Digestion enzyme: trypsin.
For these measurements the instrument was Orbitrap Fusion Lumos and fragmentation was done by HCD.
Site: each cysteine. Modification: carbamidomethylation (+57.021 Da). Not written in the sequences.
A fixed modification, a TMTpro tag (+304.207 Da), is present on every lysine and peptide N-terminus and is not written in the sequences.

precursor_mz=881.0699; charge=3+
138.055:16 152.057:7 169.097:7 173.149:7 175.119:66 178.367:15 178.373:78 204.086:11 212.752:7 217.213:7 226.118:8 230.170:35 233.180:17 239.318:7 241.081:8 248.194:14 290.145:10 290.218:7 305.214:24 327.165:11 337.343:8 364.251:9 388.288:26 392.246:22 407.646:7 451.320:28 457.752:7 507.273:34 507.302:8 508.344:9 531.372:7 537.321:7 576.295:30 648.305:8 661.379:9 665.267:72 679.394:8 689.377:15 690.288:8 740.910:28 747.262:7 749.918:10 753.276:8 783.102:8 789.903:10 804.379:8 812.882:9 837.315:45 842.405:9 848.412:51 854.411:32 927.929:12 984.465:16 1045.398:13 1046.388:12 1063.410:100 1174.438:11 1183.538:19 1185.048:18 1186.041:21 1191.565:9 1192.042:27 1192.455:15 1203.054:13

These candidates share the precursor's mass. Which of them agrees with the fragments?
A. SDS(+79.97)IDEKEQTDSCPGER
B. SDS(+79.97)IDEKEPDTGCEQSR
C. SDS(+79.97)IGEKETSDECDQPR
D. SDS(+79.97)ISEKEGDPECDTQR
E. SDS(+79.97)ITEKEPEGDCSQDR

Selected: E, SDS(+79.97)ITEKEPEGDCSQDR.

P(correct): 0.99
Fragment assignments:
m/z 1063.410: y9
m/z 665.267: y5
m/z 175.119: y1
m/z 848.412: p-H3PO4^3
m/z 837.315: y7
m/z 507.273: b2
m/z 576.295: b3-H3PO4
m/z 740.910: b8-H3PO4^2
m/z 305.214: whole tag
m/z 392.246: b1
m/z 1185.048: b16-H3PO4^2
m/z 984.465: y14^2
m/z 689.377: b4-H3PO4
m/z 1192.455: y10
m/z 1045.398: y9-H2O
m/z 927.929: y13^2
m/z 1046.388: y9-NH3
m/z 1174.438: y10-H2O
m/z 789.903: b8^2
m/z 290.145: y2
m/z 812.882: y11^2
m/z 364.251: a1